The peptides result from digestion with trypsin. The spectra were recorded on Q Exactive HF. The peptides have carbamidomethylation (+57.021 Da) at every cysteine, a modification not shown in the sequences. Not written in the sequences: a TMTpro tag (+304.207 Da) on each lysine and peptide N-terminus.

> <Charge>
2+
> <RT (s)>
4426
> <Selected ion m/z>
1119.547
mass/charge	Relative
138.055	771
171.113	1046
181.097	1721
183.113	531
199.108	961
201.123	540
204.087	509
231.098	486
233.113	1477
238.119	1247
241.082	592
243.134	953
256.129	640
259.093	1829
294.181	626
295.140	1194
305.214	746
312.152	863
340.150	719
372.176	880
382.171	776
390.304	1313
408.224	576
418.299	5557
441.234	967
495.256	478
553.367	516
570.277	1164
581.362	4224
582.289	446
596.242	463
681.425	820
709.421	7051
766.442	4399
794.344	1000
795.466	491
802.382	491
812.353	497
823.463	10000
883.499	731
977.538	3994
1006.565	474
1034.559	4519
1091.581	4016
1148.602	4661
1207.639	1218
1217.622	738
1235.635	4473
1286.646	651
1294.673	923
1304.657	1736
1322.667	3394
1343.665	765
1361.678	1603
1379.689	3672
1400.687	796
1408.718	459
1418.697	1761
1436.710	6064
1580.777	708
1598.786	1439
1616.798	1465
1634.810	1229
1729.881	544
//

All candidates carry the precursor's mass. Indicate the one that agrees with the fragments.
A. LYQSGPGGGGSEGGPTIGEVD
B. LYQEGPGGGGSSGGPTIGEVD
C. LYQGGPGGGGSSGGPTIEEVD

Candidate C, LYQGGPGGGGSSGGPTIEEVD.

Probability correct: 0.99
Peak annotations:
- 171.113: internal-PT-28
- 181.097: internal-PT-18
- 199.108: internal-PT
- 231.098: internal-EE-28
- 233.113: y2
- 238.119: internal-GPT-18
- 241.082: internal-EE-18
- 243.134: internal-IE
- 256.129: internal-GPT
- 259.093: internal-EE
- 305.214: whole tag
- 372.176: internal-IEE
- 390.304: a1
- 418.299: b1
- 441.234: internal-PTIE
- 553.367: a2
- 570.277: internal-PTIEE
- 581.362: b2
- 681.425: a3
- 709.421: b3
- 766.442: b4
- 795.466: a5
- 802.382: y7
- 823.463: b5
- 977.538: b7
- 1006.565: a8
- 1034.559: b8
- 1091.581: b9
- 1148.602: b10
- 1207.639: a11
- 1217.622: b11-18
- 1235.635: b11
- 1294.673: a12
- 1304.657: b12-18
- 1322.667: b12
- 1361.678: b13-18
- 1379.689: b13
- 1408.718: a14
- 1418.697: b14-18
- 1436.710: b14
- 1616.798: b16-18
- 1634.810: b16
- 1729.881: b17-18